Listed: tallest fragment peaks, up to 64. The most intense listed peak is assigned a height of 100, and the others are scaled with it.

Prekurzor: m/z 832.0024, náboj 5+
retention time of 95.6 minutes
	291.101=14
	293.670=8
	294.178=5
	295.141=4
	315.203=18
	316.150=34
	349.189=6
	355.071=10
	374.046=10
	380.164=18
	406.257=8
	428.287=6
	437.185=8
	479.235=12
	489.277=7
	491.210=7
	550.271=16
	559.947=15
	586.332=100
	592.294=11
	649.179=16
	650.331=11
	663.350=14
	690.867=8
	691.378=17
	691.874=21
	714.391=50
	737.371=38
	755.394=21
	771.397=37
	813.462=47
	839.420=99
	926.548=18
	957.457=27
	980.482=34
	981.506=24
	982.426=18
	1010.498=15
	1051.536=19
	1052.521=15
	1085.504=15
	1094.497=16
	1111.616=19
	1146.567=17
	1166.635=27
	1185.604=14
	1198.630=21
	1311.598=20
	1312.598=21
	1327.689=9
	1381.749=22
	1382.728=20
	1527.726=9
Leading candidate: DLFDMKPFEDALRVPPPPQSMSMAEQLQGEPWFHGK
How sure: about even, 60%
Fragment annotation: 839.420 = b14++, 771.397 = y6, 957.457 = y8, 1094.497 = y19++, 559.947 = b14+++, 1085.504 = y9, 479.235 = y8++, 592.294 = b15+++, 1527.726 = b27-NH3++, 491.210 = b4, 294.178 = internal VPP
Likely interfering peptide: LCYVALDFEQEMATAASSSSLEK, 3+, precursor 831.72. Ions: 380.164 = b3, 550.271 = b5, 650.331 = y6, 663.350 = b6, 737.371 = y7, 980.482 = y10, 1311.598 = b11

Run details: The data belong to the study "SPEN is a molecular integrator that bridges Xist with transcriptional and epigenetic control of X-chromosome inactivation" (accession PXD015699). Source species: Mus musculus. Experimental condition: material: nuclear extract; extract: GFP-trap immunoprecipitate. Enzymatic digestion was performed using trypsin. The measurements used Q Exactive HF-X as the mass spectrometer and HCD for fragmentation.